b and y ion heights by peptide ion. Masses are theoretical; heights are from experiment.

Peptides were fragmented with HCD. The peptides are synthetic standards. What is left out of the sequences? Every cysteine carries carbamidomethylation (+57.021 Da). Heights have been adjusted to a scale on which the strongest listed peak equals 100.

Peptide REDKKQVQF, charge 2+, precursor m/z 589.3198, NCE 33
166.086, 7 y1+
286.151, 6 b2+
294.145, 28 y2+
329.188, 11 b5++
393.213, 33 y3+
401.178, 55 b3+
442.751, 79 b7++
506.780, 100 b8++
529.273, 18 b4+
657.368, 34 b5+
777.462, 12 y6+
785.426, 40 b6+
884.495, 45 b7+

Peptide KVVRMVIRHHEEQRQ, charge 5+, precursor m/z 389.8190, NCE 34
147.076, 31 y1+
303.178, 82 y2+
413.694, 33 y6++
431.236, 100 y3+
491.821, 17 b8++
560.279, 91 y4+
573.306, 32 y13+++
689.321, 56 y5+

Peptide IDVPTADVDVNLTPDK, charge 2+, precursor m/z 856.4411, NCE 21
229.118, 5 b2+
328.187, 8 b3+
359.193, 9 y3+
460.240, 5 y4+
597.324, 2 b6+
687.367, 2 y6+
692.851, 100 y13++
712.351, 1 b7+
742.386, 17 y14++
786.436, 1 y7+
811.420, 1 b8+
901.463, 4 y8+
1000.531, 2 y9+
1115.558, 5 y10+
1186.595, 3 y11+
1252.642, 2 b12+
1287.643, 3 y12+
1353.690, 2 b13+
1384.695, 17 y13+

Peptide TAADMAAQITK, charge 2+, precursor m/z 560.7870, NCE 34
147.113, 21 y1+
173.092, 100 b2+
244.129, 10 b3+
248.160, 22 y2+
359.156, 16 b4+
361.245, 18 y3+
489.303, 16 y4+
560.340, 57 y5+
631.377, 45 y6+
762.418, 35 y7+
877.445, 47 y8+
948.482, 74 y9+
1019.519, 8 y10+